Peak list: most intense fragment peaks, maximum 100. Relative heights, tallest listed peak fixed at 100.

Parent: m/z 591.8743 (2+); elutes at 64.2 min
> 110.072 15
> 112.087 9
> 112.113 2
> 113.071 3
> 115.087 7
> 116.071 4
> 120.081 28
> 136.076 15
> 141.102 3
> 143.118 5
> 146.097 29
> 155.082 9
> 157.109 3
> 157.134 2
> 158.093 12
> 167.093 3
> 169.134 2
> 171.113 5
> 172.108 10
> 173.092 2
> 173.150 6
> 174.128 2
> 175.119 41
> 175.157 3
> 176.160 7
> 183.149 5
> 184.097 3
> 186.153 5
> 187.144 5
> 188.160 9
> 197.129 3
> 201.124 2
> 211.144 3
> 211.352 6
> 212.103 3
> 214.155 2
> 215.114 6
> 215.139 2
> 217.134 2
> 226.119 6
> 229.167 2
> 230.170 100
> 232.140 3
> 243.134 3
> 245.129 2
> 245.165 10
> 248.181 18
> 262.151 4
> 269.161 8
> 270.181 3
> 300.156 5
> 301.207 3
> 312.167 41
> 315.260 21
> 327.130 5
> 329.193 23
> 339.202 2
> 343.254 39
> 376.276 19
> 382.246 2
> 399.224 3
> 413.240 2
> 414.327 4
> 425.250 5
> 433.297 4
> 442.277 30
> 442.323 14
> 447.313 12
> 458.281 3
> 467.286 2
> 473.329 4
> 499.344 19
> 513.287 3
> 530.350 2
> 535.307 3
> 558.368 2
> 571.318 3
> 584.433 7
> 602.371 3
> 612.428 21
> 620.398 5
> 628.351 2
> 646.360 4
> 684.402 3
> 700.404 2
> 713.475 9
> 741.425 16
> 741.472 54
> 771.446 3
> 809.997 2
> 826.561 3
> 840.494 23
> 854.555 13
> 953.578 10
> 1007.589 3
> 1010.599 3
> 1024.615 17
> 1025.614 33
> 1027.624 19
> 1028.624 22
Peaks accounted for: 112.087 [Imm-R-NH3], 157.109 [y1-H2O], 158.093 [y1-NH3], 175.119 [y1], 215.114 [y2-NH3], 230.170 [tag ion], 232.140 [y2], 270.181 [internal VGL], 300.156 [internal GLE], 312.167 [y3-NH3], 315.260 [a1], 329.193 [y3], 343.254 [b1], 399.224 [internal VGLE], 413.240 [internal GLEL], 414.327 [a2], 425.250 [y4-NH3], 442.277 [y4], 442.323 [b2], 499.344 [b3], 571.318 [y5], 584.433 [a4], 612.428 [b4], 684.402 [y6], 713.475 [a5], 741.425 [y7], 741.472 [b5], 826.561 [a6], 840.494 [y8], 854.555 [b6]
Call: (+229.16)-LVGLELPGR, secure
PTMs: a TMT 6/10/11-plex tag on the N-terminus; Precursor mass error: +0.5 ppm; Explained intensity: 54%; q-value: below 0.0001; Taxon: Synechococcus elongatus; Measured neutral mass: 1181.734 Da; Stretches of unproven order: none

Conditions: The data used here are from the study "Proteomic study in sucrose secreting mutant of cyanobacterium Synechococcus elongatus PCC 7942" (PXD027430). This one is from Synechococcus elongatus PCC 7942 = FACHB-805. Recorded for this sample: strain: PCC 7942. Protease used: trypsin. Acquisition instrument: Q Exactive HF.